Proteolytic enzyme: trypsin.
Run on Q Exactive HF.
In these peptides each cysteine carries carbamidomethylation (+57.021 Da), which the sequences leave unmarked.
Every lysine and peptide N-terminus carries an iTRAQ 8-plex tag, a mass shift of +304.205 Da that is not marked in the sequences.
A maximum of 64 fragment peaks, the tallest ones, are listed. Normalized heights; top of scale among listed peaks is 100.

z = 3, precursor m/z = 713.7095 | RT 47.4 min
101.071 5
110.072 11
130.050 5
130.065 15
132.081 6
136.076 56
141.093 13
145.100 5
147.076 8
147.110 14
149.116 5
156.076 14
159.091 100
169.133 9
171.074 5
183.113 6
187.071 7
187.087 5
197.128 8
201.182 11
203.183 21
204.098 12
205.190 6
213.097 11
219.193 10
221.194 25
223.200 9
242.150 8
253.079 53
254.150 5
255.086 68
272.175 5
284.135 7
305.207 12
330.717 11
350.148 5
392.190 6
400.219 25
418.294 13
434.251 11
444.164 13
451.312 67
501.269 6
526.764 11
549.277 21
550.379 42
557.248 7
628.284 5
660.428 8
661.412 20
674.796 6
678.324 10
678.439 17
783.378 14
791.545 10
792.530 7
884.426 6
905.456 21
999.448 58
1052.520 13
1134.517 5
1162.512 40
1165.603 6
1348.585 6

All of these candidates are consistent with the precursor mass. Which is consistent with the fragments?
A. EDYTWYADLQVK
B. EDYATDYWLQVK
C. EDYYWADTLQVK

Best fit: B
Ion matches (b and y): 7 for A, 10 for B and 7 for C.

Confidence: near certain
What each peak is: 101.07 immonium Q, 136.08 immonium Y, 159.09 immonium W, 242.15 int(LQ), 350.15 int(YW), 434.25 b1, 451.31 y1, 549.28 b2, 550.38 y2, 660.43 y3-H2O, 661.41 y3-NH3, 678.44 y3, 783.38 b4, 884.43 b5, 999.45 b6, 1134.52 a7, 1162.51 b7, 1348.59 b8